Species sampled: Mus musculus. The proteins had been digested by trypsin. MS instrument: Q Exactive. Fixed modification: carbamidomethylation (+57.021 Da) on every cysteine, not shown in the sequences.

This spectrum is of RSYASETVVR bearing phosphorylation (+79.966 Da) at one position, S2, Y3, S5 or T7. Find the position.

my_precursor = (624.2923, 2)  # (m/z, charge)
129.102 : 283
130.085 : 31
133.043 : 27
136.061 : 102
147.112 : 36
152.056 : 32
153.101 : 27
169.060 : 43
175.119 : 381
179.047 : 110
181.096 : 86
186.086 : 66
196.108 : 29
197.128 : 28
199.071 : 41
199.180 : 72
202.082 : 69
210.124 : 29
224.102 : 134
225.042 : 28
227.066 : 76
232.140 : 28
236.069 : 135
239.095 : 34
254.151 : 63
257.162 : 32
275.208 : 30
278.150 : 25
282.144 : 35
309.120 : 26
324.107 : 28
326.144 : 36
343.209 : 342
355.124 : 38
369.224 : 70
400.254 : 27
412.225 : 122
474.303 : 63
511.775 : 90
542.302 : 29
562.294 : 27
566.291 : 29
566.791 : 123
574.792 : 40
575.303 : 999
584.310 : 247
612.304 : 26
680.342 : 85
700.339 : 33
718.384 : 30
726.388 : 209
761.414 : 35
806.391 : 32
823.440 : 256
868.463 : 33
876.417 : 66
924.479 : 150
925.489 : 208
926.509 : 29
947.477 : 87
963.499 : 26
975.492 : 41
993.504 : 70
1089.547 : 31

ion(s): b2 at 324.107 and y8 at 924.479 | fits: S2 | does not fit: Y3. Localization to S2 is in line with b2 at 324.107, y7 at 761.414 and y8 at 924.479; localization to S5 is not. S2, not T7, is consistent with y4 at 474.303, y7 at 761.414 and y8 at 924.479. S2 is the site: RS[+79.9663]YASETVVR.

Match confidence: 99%
Fragment matches: y1 175.119; y4 474.303; y7 761.414; y8 924.479; b2 324.107; y2-17 257.162; y9-98 993.504; b8-98 876.417; b9-98 975.492; prec-98^2 575.303